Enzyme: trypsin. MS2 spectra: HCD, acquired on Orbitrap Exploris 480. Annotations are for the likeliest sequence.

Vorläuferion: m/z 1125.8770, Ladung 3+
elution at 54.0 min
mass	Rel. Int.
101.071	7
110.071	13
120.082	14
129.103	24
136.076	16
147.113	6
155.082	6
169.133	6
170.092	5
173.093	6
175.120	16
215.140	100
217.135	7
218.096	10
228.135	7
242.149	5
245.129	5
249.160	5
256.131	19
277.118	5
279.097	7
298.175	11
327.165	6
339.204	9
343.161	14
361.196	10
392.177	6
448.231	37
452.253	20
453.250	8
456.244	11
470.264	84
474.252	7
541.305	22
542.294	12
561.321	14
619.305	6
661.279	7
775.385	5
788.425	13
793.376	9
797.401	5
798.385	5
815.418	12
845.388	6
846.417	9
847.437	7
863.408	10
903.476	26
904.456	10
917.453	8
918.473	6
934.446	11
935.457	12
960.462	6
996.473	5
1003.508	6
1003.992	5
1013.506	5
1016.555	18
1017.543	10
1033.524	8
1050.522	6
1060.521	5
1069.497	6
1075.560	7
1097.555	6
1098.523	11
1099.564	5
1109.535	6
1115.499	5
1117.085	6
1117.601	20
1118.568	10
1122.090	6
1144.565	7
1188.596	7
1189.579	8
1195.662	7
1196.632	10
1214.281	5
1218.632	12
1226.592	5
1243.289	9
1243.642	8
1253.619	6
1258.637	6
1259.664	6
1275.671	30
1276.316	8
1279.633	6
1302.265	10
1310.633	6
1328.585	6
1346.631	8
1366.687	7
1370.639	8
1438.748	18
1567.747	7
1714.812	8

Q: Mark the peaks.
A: y1 +R 175.120; y2 +W 361.196; y3 +S 448.231; y4 +L 561.321; y7 +DNL 903.476; y8 +L 1016.555; y9 +T 1117.601; y10 +T 1218.632; y11 +G 1275.671; y12 +Y 1438.748; y13 +E 1567.747; y14 +F 1714.812; b2 +TA 173.093; b5 +STI 474.252; b9 815.418; b15 1346.631; y11-NH3 1258.637; y13-H2O 2+ 775.385; b2-H2O 155.082; b4-H2O 343.161; b5-H2O 456.244; b9-H2O 797.401; b9-NH3 798.385; b11-H2O 1013.506; b15-H2O 1328.585; internal-IGG 228.135; immonium F 120.082; immonium Y 136.076

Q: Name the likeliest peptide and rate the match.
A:
* TASTIGGNISENSGGPFAFEYGTTLDNLLSWR (confidence 99%)